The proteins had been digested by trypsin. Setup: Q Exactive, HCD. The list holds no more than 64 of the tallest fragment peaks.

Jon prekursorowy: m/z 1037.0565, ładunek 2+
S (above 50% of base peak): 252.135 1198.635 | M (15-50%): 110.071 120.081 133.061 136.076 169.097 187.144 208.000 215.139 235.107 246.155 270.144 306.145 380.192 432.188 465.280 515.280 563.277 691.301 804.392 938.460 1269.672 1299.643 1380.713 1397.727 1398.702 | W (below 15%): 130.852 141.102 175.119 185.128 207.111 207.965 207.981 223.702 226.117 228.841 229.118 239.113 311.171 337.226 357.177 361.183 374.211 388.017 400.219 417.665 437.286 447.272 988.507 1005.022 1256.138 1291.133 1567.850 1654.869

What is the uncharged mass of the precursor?
(m/z − 1.00728) × 2 = 2072.098 Da.

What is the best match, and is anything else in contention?
1) AYALSGIQAPLALIGTGDDAR, 99%

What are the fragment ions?
136.076: Imm-Y | 141.102: internal AP-CO | 169.097: internal AP | 175.119: y1 | 185.128: internal AL | 207.111: a2 | 235.107: b2 | 246.155: y2 | 306.145: b3 | 361.183: y3 | 563.277: b6 | 691.301: y7 | 804.392: y8 | 988.507: y10 | 1198.635: y12 | 1269.672: y13 | 1380.713: y14-NH3 | 1397.727: y14 | 1567.850: y16 | 1654.869: y17

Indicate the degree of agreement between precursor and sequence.
Calc. m/z 1037.0524, error +4.0 ppm.